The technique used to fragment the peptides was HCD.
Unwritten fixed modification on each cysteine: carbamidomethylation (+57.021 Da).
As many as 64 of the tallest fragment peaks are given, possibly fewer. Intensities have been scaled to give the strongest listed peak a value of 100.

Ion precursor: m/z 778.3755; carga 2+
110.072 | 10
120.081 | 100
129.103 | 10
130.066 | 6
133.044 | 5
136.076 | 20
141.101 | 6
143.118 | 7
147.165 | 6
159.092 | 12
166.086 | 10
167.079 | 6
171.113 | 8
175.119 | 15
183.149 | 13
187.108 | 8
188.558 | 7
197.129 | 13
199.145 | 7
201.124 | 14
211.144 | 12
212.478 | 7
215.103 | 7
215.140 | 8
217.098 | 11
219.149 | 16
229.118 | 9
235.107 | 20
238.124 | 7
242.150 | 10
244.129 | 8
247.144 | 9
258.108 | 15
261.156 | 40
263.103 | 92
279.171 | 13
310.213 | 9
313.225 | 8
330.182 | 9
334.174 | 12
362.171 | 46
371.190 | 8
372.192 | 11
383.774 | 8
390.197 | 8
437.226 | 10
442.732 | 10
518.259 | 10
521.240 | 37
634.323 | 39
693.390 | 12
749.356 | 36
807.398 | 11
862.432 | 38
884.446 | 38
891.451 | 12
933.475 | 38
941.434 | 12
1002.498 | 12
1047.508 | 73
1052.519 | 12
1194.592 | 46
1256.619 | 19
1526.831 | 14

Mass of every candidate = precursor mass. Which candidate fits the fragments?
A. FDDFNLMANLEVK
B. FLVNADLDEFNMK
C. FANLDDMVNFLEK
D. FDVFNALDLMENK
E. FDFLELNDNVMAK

D, FDVFNALDLMENK.

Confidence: 99%
Peak identities:
| m/z | ion |
|---|---|
| 120.08 | imm(F) |
| 129.10 | y1-H2O |
| 187.11 | int. DV-CO |
| 201.12 | int. LD-CO |
| 215.10 | int. DV |
| 219.15 | int. VF-CO |
| 229.12 | int. LD |
| 235.11 | a2 |
| 244.13 | y2-NH3 |
| 247.14 | int. VF |
| 261.16 | y2 |
| 263.10 | b2 |
| 334.17 | a3 |
| 362.17 | b3 |
| 372.19 | y3-H2O |
| 390.20 | y3 |
| 521.24 | y4 |
| 634.32 | y5 |
| 749.36 | y6 |
| 807.40 | b7 |
| 862.43 | y7 |
| 933.48 | y8 |
| 1047.51 | y9 |
| 1194.59 | y10 |